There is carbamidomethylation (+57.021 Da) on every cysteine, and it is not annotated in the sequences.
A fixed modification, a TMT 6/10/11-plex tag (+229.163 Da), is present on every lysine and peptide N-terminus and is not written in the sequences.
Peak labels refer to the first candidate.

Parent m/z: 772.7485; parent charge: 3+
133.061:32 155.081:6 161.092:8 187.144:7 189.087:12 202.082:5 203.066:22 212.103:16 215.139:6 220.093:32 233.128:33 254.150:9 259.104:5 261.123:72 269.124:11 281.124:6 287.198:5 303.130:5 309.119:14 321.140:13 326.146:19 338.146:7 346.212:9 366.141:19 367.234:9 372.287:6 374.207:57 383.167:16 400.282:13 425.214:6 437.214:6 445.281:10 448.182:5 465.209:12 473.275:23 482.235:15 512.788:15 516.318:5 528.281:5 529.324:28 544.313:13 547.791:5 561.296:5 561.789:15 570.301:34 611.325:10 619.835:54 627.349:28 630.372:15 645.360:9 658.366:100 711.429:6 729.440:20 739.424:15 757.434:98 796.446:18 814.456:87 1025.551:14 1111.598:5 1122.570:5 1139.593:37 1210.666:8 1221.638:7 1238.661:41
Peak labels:
b4 658.366
b5 757.434
b6 814.456
int PY 261.123
int PYI 374.207
b10 1238.661
b9 1139.593
int PY-CO 233.128
y2 220.093
y1 133.061
b3 529.324
int VPYI 473.275
y2-NH3 203.066
a5 729.440
int PNN 326.146
b6-H2O 796.446
int PN 212.103
int GPNN 383.167
a4 630.372
b5-H2O 739.424
b8 1025.551
y3 321.140
b2 400.282
int PYIVA 544.313
int TS 189.087
int GPN 269.124
int PYIVAT 645.360
int VGP 254.150
int TS-CO 161.092
a10 1210.666
int TI-CO 187.144
b10-NH3 1221.638
int PNNV 425.214
a2 372.287
int TI 215.139
int GP 155.081
b9-NH3 1122.570
a9 1111.598
y3-H2O 303.130
y2-H2O 202.082
Candidates:
  GIEEVGPNNVPYIVATITSN (99%)
Chemical formula: C100[13C]4H167N24[15N]O34
Explained intensity: 76%
Bond coverage: 11 of 19
Protein match: Tryptophanase (tnaA, Q8XB34)
Taxon: Escherichia coli
Specificity: one end was not made by the enzyme
Order taken from the database: G1-I2, P7-N8, P11-I17

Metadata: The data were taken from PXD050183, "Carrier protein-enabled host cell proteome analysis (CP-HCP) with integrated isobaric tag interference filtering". Origin (species): Escherichia coli. Experimental condition: strain: DH5-alpha; material: cell lysate digest; medium: LB broth. The proteins were cleaved with trypsin. The spectra come from Orbitrap Fusion, and fragmentation was by HCD.